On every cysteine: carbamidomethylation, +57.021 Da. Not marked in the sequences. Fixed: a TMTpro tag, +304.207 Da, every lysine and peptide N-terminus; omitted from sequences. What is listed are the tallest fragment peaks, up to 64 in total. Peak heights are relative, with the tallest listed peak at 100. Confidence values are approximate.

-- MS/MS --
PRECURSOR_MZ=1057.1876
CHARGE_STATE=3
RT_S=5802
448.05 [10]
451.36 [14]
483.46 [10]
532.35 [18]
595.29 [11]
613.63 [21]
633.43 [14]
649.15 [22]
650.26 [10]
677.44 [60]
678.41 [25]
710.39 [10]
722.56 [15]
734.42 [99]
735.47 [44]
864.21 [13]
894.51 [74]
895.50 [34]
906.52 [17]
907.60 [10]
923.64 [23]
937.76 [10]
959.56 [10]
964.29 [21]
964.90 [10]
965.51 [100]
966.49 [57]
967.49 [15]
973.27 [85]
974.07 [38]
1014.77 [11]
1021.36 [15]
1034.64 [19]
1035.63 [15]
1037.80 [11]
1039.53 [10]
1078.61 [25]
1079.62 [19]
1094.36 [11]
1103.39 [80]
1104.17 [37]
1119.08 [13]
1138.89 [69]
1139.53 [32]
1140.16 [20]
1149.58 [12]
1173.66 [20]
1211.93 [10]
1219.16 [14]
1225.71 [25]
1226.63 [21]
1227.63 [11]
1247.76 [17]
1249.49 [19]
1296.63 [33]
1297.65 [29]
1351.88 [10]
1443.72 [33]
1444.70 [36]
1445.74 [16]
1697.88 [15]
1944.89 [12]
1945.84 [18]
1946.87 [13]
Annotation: 451.36: y1, 677.44: y3, 734.42: y4, 894.51: y5, 965.51: y6, 483.46: y6^2, 1078.61: y7, 1225.71: y8, 613.63: y8^2, 864.21: y13^2, 937.76: y14^2, 532.35: b2, 633.43: b3, 906.52: b5, 1034.64: b6, 1149.58: b7, 1296.63: b8, 1443.72: b9, 722.56: b9^2, 923.64: b13^2, 1944.89: b14, 973.27: b14^2, 1103.39: b16^2, 1138.89: b17^2, 678.41: y3+i, 735.47: y4+i, 895.50: y5+i, 907.60: b5+i, 966.49: y6+i, 1035.63: b6+i, 1079.62: y7+i, 1226.63: y8+i, 1297.65: b8+i, 1444.70: b9+i, 1945.84: b14+i
Best candidate: QVTCLQDFFGDDDVFIACGPEK (near certain, 99%)
PTMs: only the fixed ones
Precursor error: +0.5 ppm
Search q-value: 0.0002

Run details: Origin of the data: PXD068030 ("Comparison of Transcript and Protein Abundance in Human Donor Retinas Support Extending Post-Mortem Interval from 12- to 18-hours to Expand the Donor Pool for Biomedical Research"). Organism of origin: Homo sapiens. The sample: material: retina (macular punch inferior to fovea); mixed in multiplex: post-mortem interval 12 h and 18 h, 7 donors; fraction: high pH fraction 27% acetonitrile. Enzyme used for proteolysis: trypsin. Data were collected with CID fragmentation on Orbitrap Eclipse. Expect fragment mass errors of up to 0.5 m/z.